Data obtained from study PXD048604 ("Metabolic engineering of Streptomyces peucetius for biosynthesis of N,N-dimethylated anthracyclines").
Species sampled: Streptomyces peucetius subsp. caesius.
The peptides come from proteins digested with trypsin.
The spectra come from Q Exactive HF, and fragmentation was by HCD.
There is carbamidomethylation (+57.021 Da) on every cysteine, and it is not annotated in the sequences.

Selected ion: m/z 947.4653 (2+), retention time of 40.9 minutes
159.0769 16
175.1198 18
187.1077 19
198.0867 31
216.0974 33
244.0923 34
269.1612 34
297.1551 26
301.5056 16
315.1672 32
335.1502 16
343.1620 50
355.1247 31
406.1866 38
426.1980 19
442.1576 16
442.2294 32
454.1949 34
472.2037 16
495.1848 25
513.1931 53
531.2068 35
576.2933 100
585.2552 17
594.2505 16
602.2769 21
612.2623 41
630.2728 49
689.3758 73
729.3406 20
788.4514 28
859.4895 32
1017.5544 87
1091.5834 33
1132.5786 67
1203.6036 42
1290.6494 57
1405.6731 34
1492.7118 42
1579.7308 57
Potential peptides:
- AGSVSSDSADGTAVIGLACR (good)
Modifications: only the fixed ones | Precursor error: +13.8 ppm | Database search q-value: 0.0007 | Neutral mass: 1892.916 Da | Order taken from the database: A1-S3, G11-T12, G16-L17
Ions assigned: 175.1198 (y1), 335.1502 (y2), 406.1866 (y3), 576.2933 (y5), 689.3758 (y6), 788.4514 (y7), 859.4895 (y8), 1017.5544 (y10), 1132.5786 (y11), 1203.6036 (y12), 1290.6494 (y13), 1405.6731 (y14), 1492.7118 (y15), 1579.7308 (y16), 216.0974 (b3), 315.1672 (b4), 198.0867 (b3-18), 297.1551 (b4-18), 159.0769 (internal-SA), 187.1077 (internal-SV), 244.0923 (internal-ADG)